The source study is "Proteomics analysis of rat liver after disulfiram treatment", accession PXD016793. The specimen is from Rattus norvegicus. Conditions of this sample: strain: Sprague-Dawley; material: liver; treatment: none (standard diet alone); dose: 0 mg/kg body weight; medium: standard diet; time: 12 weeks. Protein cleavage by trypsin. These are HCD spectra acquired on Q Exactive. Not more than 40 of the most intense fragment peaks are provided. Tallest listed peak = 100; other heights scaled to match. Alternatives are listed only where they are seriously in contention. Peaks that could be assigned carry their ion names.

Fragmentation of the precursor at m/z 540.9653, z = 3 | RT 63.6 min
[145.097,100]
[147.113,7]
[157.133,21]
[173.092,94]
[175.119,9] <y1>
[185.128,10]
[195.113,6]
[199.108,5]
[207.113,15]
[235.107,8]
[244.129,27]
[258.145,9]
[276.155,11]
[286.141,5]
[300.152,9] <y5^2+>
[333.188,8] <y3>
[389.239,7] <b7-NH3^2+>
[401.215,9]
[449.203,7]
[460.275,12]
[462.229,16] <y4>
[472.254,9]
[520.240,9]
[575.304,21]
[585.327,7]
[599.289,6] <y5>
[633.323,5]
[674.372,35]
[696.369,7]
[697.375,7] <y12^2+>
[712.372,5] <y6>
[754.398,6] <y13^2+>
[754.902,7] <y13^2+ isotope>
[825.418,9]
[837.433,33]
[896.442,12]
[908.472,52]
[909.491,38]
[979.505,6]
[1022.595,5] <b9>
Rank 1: INTLRPVDLHETGR (prob. 99%)
Modified residues: none; Chemical formula: C69H117N23O22; Precursor mass error: -0.2 ppm; Intensity explained: 13%; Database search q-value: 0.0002; Neutral mass: 1619.874 Da